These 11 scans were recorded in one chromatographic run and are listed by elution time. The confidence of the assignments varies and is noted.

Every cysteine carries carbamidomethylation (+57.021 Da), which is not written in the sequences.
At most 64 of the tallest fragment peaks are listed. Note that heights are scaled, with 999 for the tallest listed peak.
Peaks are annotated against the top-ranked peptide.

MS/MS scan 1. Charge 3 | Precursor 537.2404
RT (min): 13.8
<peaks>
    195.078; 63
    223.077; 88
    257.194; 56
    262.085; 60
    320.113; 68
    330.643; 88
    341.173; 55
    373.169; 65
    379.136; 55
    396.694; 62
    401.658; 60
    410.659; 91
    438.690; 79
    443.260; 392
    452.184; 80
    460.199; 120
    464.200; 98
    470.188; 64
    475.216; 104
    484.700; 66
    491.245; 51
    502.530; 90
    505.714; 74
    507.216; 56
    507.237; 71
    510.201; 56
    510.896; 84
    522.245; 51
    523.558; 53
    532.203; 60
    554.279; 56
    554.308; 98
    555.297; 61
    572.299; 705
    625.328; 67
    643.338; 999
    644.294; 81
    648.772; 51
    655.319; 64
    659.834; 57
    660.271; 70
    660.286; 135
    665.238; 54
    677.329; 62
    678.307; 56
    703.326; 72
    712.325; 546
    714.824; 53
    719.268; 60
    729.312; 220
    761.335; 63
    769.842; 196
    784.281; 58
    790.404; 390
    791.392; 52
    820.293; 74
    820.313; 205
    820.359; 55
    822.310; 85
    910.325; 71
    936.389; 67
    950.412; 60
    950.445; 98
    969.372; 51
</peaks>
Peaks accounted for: 443.26 [y4]; 572.30 [y5]; 643.34 [y6]; 790.40 [y7]; 950.45 [y8]; 712.33 [y12(2+)]; 769.84 [y13(2+)]; 660.29 [b6]; 330.64 [b6(2+)]; 820.31 [b7]; 410.66 [b7(2+)]; 257.19 [y2-18]; 625.33 [y6-18]; 703.33 [y12-18(2+)]; 761.34 [y13-17(2+)]; 401.66 [b7-18(2+)]; 262.09 [TC internal]; 373.17 [DKE internal]
What it could be:
  ADDKETCFAEE(-18.01)GKK 0.25
  ADDKETCFAE(-18.01)EGKK 0.05
Positional isomers that this scan does not fully resolve.

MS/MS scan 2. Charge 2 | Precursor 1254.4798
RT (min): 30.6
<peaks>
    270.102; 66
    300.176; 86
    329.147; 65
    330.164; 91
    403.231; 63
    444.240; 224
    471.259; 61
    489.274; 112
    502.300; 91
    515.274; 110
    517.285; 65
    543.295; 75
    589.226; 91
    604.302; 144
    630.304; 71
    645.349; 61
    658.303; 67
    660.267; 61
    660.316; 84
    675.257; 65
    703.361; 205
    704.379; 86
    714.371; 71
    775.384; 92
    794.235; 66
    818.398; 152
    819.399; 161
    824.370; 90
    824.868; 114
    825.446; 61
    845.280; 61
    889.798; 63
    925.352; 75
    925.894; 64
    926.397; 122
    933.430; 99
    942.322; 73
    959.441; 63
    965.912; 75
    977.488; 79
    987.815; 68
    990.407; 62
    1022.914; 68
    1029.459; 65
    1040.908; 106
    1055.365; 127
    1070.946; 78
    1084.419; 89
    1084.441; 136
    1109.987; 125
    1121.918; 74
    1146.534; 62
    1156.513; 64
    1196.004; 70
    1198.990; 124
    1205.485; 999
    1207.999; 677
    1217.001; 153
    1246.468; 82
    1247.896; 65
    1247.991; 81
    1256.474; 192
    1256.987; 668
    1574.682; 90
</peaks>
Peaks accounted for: 489.27 [y4]; 604.30 [y5]; 703.36 [y6]; 818.40 [y7]; 933.43 [y8]; 330.16 [b3]; 658.30 [b7]; 471.26 [y4-18]; 1040.91 [y19-98(2+)]; 1084.44 [y20-98(2+)]; 630.30 [a7]; 1205.49 [prec-98(2+)]; 329.15 [AAAD internal]; 819.40 [y7 13C]
What it could be:
  LESAAADFS(+79.97)DEDEDDDVDGREK 0.90
Error: -1.9 ppm | Bonds covered: 7 of 21 | Taxon: Homo sapiens | Peptide ends: one end was not made by the enzyme

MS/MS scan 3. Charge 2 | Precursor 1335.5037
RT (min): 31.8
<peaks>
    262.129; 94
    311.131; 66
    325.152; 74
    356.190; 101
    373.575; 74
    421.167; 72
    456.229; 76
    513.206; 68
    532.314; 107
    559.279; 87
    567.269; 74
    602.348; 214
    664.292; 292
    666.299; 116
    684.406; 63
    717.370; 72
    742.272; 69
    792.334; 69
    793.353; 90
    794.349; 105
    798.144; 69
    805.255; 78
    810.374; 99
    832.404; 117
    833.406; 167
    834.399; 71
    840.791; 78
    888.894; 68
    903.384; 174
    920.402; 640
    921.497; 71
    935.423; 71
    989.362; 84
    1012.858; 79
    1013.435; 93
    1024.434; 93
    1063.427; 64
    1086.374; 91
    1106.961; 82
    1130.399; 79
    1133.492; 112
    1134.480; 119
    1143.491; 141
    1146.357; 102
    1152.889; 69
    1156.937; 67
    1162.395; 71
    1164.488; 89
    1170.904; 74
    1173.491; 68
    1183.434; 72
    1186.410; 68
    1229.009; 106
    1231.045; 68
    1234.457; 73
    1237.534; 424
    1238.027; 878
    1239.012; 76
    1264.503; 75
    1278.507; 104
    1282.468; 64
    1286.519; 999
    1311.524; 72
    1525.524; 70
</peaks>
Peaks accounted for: 666.30 [y5]; 794.35 [y7]; 1282.47 [y11]; 1234.46 [y22(2+)]; 1186.41 [b11]
What it could be:
  LSSNCS(+79.97)GVEGDVTDEDEGAEM(+15.99)SQR selected as M+2 0.15
  LSS(+79.97)NCSGVEGDVTDEDEGAEM(+15.99)SQR selected as M+2 0.10
  LS(+79.97)SNCSGVEGDVTDEDEGAEM(+15.99)SQR selected as M+2 0.10
  LSSNCSGVEGDVT(+79.97)DEDEGAEM(+15.99)SQR selected as M+2 0.05
Positional isomers that this scan does not fully resolve.

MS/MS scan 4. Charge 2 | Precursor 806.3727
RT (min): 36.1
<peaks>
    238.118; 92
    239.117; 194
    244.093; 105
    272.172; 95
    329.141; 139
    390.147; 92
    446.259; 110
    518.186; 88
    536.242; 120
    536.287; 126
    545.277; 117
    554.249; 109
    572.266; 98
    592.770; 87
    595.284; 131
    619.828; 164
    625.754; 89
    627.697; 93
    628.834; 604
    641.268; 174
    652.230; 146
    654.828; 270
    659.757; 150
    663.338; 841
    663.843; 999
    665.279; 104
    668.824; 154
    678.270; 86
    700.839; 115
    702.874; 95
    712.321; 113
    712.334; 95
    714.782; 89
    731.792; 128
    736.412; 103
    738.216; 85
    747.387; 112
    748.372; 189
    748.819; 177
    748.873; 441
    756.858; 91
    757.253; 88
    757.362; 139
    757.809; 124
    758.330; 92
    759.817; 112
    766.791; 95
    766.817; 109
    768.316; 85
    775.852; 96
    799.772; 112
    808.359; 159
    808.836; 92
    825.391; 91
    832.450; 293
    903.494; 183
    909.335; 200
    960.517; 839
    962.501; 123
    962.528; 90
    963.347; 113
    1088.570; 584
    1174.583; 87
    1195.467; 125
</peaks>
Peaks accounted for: 832.45 [y8]; 903.49 [y9]; 960.52 [y10]; 1088.57 [y11]; 628.83 [y13(2+)]; 712.33 [y14(2+)]; 652.23 [b6]; 909.34 [b9]; 619.83 [y13-18(2+)]; 663.34 [y14-98(2+)]; 554.25 [b6-98]; 963.35 [b10-17]; 663.84 [y14-98(2+) 13C]
What it could be:
  TSS(+79.97)PAQGAEASVSALR 0.80

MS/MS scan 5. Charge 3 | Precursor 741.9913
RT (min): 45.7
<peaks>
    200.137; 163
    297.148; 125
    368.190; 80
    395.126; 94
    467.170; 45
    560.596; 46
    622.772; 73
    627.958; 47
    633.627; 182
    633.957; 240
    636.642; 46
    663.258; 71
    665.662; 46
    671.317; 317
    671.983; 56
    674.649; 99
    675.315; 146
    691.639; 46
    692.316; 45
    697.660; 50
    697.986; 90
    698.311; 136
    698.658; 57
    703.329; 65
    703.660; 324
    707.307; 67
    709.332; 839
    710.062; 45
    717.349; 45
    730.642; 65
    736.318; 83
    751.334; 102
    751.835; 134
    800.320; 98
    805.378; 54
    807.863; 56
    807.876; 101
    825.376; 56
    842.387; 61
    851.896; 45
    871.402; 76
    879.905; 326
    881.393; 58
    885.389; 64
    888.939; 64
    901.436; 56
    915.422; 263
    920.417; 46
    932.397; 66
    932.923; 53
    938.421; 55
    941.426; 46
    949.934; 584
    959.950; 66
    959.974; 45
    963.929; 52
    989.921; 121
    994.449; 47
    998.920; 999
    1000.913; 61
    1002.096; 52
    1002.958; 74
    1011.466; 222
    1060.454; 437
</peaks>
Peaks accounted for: 663.26 [y7]; 800.32 [y8]; 622.77 [y12(2+)]; 751.33 [y15(2+)]; 807.88 [y16(2+)]; 879.91 [y18(2+)]; 915.42 [y19(2+)]; 998.92 [y20(2+)]; 395.13 [b3]; 842.39 [y17-18(2+)]; 871.40 [y18-17(2+)]; 949.93 [y20-98(2+)]; 989.92 [y20-18(2+)]; 297.15 [b3-98]; 368.19 [b4-98]; 888.94 [b19-98(2+)]; 200.14 [a2]; 709.33 [prec-98(3+)]; 736.32 [prec-17(3+)]; 751.84 [y15(2+) 13C]
What it could be:
  NIS(+79.97)AGSLGSLLGHHHGQGAESD 0.90
Error: -8.3 ppm | Bonds covered: 8 of 21 | Taxon: Homo sapiens | Peptide ends: one end was not made by the enzyme

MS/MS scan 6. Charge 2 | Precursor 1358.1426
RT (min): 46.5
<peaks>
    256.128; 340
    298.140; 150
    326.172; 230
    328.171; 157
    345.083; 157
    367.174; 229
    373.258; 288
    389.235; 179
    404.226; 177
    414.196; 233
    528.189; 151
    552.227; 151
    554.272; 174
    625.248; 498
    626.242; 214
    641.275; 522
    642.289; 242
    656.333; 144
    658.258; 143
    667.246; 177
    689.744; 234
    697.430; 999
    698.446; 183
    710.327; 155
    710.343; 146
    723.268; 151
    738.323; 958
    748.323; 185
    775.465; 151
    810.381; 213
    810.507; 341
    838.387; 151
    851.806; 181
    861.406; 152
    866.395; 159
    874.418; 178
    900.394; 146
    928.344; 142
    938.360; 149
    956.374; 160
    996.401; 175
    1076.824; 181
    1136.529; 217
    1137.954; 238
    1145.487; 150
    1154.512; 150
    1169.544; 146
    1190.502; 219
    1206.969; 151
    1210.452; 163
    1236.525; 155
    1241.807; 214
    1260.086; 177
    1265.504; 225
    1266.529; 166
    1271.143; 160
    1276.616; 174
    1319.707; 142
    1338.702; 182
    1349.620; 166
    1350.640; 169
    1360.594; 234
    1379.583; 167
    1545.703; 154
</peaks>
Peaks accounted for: 697.43 [y6]; 810.51 [y7]; 625.25 [b6]; 738.32 [b7]; 1265.50 [b12]; 1319.71 [y12-18]; 1360.59 [b13-18]; 1349.62 [prec-17(2+)]; 326.17 [DLP internal]; 528.19 [PGEED internal]; 641.28 [PGEEDL internal]
What it could be:
  PPGEEDLPGEEDLPGEEDLPEVKPK 0.60

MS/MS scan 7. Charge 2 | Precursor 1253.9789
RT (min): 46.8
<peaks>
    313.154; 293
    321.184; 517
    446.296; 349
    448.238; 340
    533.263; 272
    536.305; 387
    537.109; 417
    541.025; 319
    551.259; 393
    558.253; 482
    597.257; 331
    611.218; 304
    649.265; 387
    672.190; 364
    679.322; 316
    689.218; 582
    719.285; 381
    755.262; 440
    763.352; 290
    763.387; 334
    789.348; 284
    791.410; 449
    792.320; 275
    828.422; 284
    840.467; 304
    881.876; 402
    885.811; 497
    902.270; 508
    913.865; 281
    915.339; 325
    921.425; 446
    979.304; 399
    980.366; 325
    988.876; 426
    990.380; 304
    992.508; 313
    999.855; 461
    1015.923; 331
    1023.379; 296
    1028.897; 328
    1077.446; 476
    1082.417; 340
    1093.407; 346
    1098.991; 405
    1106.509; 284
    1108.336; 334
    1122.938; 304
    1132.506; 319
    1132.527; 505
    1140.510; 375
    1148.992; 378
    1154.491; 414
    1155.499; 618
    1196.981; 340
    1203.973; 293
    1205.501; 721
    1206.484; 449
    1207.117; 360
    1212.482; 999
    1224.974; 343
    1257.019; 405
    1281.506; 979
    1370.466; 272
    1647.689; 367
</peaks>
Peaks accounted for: no assignments
What it could be: not identified

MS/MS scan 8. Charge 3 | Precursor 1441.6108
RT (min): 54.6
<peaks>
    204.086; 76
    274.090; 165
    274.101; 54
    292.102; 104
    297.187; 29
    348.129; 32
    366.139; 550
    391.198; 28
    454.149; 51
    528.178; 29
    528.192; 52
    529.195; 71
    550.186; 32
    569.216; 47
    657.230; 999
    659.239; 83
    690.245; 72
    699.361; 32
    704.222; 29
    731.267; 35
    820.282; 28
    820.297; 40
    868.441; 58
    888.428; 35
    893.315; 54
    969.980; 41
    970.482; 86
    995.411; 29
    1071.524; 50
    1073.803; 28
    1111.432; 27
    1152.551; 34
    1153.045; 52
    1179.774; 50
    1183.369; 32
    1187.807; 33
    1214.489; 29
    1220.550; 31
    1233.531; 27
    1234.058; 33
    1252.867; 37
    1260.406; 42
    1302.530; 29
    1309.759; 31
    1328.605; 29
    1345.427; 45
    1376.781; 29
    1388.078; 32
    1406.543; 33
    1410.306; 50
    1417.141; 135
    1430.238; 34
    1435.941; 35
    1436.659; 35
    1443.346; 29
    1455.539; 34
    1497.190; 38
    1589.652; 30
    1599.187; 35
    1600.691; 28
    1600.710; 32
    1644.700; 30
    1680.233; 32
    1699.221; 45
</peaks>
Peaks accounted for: 1599.19 [y27(2+)]; 297.19 [b3]; 1417.14 [b24(2+)]; 1680.23 [b28(2+)]; 699.36 [y7-18]; 888.43 [b16-17(2+)]
What it could be:
  AKPCSDPNRVREPGEVEFDIEEDYTT(+79.97)DEDMVEGVEGK selected as M+1 0.25
  AKPCSDPNRVREPGEVEFDIEEDYT(+79.97)TDEDMVEGVEGK selected as M+1 0.20
Positional isomers that this scan does not fully resolve.

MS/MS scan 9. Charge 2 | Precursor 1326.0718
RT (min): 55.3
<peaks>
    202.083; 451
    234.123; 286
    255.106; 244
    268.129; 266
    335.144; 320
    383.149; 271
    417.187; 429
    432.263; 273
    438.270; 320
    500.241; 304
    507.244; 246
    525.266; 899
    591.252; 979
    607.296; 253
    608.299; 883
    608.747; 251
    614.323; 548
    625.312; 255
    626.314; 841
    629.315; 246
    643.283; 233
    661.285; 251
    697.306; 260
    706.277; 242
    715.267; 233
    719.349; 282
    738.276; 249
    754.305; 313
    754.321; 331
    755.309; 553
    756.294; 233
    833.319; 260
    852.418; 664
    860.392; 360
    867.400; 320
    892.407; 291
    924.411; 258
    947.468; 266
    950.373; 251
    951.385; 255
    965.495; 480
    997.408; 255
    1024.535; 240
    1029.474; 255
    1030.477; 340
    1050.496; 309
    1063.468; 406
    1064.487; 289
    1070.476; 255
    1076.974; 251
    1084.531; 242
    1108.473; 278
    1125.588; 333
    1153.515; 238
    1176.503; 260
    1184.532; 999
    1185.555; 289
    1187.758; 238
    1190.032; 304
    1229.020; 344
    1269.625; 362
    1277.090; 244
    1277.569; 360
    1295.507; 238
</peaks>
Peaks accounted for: 417.19 [y3]; 591.25 [y5]; 754.32 [y6]; 867.40 [y7]; 1030.48 [y8]; 1184.53 [y10]; 950.37 [b9]; 1063.47 [b10]; 525.27 [b6-98]; 626.31 [b7-98]; 706.28 [b7-18]; 852.42 [b9-98]; 965.50 [b10-98]; 1277.09 [prec-98(2+)]; 951.39 [b9 13C]
What it could be:
  S(+79.97)SAISPTPEISSETPGYIYSSNFH 0.65
  SSAIS(+79.97)PTPEISSETPGYIYSSNFH 0.25
Positional isomers that this scan does not fully resolve.
Taxon: Homo sapiens

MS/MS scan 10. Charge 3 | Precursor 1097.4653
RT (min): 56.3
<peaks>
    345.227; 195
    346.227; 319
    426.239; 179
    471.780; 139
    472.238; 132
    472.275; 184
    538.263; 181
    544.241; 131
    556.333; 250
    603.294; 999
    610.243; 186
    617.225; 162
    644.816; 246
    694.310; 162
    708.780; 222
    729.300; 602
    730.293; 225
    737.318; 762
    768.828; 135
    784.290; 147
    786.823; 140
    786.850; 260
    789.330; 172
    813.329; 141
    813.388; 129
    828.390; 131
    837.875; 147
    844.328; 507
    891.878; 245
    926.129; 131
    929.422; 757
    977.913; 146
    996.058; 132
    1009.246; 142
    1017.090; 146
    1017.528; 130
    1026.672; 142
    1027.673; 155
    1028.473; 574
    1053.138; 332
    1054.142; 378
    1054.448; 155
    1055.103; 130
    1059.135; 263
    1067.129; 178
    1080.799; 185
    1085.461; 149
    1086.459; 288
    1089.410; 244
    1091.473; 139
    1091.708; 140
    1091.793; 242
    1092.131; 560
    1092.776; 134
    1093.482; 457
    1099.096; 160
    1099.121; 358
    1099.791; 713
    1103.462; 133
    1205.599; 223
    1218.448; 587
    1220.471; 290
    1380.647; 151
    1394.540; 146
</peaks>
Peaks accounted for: 345.23 [y3]; 1205.60 [y11]; 603.29 [y11(2+)]; 737.32 [y13(2+)]; 786.85 [y14(2+)]; 929.42 [y17(2+)]; 1028.47 [y19(2+)]; 729.30 [b7]; 844.33 [b8]; 644.82 [y12-98(2+)]; 828.39 [y15-18(2+)]; 1091.47 [prec-17(3+)]; 472.24 [PSTVS internal]
What it could be:
  DPSSNDIN(+0.98)GGM(+15.99)EPTPSTVST(+79.97)PS(+79.97)PSADLLGLR selected as M+1 0.45
  DPSSNDINGGM(+15.99)EPTPSTVST(+79.97)PSPS(+79.97)ADLLGLR selected as M+2 0.05

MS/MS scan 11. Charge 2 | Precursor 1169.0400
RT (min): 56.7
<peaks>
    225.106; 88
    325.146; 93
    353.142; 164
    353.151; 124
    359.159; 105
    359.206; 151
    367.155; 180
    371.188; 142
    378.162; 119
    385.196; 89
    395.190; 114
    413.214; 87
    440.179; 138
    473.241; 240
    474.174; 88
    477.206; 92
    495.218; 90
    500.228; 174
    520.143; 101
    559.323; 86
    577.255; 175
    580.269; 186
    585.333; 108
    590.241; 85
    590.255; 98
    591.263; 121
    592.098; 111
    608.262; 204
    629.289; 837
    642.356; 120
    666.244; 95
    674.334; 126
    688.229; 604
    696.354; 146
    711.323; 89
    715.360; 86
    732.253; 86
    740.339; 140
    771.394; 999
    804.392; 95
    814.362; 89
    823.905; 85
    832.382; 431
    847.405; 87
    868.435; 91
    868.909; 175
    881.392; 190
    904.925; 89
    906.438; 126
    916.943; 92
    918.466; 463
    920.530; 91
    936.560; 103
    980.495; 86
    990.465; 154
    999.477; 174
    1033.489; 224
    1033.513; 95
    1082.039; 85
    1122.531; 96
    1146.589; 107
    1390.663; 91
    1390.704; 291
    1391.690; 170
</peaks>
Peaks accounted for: 359.21 [y3]; 674.33 [y6]; 771.39 [y7]; 918.47 [y8]; 1033.49 [y9]; 1146.59 [y10]; 1390.70 [y12]; 999.48 [y19-98(2+)]; 473.24 [PFLD internal]
What it could be:
  QLPADSPGT(+79.97)PFLDFPVTDSPR 0.50
  QLPADS(+79.97)PGTPFLDFPVTDSPR 0.40
Positional isomers that this scan does not fully resolve.
Taxon: Homo sapiens

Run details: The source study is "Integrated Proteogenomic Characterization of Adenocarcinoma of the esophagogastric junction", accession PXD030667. Organism of origin: Homo sapiens. Proteogenomic study of adenocarcinoma of the esophagogastric junction (AEG), profiling the proteome and phosphoproteome of tumor tissues and paired normal adjacent tissues from 103 untreated patients. Tumor versus normal differences and proteomic subtypes of tumors were examined. Tissue ground in liquid nitrogen, Triton X-100 lysis, TCA precipitation, trypsin digestion; IMAC phosphopeptide enrichment for phosphoproteome; nanoElute nanoLC on 25 cm C18 column, timsTOF Pro in PASEF mode. Peptides were generated by digestion with trypsin.